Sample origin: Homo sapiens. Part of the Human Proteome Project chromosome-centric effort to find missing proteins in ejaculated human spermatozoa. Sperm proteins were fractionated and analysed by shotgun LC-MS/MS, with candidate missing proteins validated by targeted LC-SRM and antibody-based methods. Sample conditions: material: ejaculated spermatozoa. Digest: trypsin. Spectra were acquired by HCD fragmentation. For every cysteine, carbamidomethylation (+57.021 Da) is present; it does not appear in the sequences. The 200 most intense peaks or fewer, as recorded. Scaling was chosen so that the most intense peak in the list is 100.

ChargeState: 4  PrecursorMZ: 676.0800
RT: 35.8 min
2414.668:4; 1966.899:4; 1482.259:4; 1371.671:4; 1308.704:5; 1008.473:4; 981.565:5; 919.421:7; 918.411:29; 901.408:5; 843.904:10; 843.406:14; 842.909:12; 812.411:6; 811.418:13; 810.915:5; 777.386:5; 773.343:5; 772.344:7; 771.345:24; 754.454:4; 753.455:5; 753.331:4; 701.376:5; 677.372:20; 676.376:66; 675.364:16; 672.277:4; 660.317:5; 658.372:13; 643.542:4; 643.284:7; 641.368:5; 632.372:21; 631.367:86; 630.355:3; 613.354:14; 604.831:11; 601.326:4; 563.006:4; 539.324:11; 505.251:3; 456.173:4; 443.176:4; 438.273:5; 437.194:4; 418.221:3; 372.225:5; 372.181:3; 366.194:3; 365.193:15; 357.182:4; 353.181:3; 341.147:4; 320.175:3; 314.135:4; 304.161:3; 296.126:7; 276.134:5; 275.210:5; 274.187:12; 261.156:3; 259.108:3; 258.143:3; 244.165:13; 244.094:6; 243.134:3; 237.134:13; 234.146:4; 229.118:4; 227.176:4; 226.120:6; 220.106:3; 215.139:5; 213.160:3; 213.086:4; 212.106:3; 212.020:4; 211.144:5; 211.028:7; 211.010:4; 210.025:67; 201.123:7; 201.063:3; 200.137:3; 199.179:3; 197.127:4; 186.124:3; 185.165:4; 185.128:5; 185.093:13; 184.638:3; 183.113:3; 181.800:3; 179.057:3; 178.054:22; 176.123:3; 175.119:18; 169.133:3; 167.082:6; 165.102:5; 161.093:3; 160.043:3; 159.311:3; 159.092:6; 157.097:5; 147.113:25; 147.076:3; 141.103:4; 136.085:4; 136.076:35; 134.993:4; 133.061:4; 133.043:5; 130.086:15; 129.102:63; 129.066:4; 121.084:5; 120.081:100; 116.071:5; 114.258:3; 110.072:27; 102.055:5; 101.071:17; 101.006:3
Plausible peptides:
#1 VHQYDQFVPSEENM[Oxidation]DLLTTYKK, 0.90
Elemental formula: C120H181N29O40S | Calculated mass: 2700.2741 Da | Explained intensity: 42% | Source protein: Stabilizer of axonemal microtubules 1 (SAXO1, Q8IYX7) | Stretches of unproven order: V1-H2, Y4-D5, P9-E11, E12-M14, D15-L16, L17-T18
Assignments:
ion	m/z
y1	147.113
y2	275.210
y3	438.273
y4	539.324
y6	753.455
y8	981.565
y11	1371.671
y14^2	842.909
b2	237.134
b3	365.193
b5	643.284
b6	771.345
b7	918.411
y1-H2O	129.102
y1-NH3	130.086
y4-H2O^2	261.156
y14-CH4SO^2	810.915
b6-H2O	753.331
internal PSE-H2O	296.126
internal PSE	314.135
internal PSEE	443.176
imm Q	101.071
imm E	102.055
imm H	110.072
imm F	120.081
imm Y	136.076
imm F isotope	121.084
b3 isotope	366.194
y6 isotope	754.454
b6 isotope	772.344
b6 2nd isotope	773.343
y14^2 isotope	843.406
y14^2 2nd isotope	843.904
b7 isotope	919.421